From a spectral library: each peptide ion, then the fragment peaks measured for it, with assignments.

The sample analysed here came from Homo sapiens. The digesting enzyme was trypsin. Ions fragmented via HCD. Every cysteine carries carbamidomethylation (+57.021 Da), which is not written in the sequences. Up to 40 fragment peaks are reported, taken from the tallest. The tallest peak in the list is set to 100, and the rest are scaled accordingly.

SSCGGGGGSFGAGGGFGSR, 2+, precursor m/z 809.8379
133.043 , 54.8 C(cam) immonium
175.118 , 24.3 y1
178.053 , 81.6
182.417 , 22.7
188.104 , 21.5
210.026 , 48.6
298.789 , 20.4
317.091 , 27.2 b3-H2O
419.326 , 21.5
637.307 , 71.3 y7
708.342 , 33.9 y8
765.369 , 100.0 y9
912.433 , 52.6 y10
999.460 , 29.5 y11
1056.475 , 39.4 y12
1113.490 , 36.8 y13
1170.530 , 50.8 y14
1227.557 , 64.7 y15
1284.569 , 73.7 y16
1430.957 , 27.1
Estimated probability: 0.99